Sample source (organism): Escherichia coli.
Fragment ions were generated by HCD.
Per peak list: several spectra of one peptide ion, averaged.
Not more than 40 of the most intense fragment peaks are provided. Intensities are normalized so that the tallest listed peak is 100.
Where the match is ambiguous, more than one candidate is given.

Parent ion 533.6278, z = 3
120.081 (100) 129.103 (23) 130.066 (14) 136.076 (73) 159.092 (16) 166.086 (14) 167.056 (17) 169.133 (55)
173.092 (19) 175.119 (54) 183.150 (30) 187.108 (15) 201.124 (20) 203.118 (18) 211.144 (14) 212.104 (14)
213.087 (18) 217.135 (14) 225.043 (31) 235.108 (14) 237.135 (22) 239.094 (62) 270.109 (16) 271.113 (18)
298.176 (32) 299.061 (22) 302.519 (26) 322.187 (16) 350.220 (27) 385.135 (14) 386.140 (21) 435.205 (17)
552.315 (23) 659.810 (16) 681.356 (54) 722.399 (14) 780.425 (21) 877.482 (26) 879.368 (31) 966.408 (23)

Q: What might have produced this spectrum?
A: VHIWSVPVEYLTR (very strong)

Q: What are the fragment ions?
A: 136.08 is imm. Y, 681.36 is y5, 175.12 is y1, 350.22 is b3, 877.48 is y7, 552.32 is y4, 237.14 is b2, 780.43 is y6, 159.09 is imm. W, 722.40 is b6

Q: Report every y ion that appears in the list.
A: y1, y4, y5, y6 and y7.

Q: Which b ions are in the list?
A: b2, b3 and b6.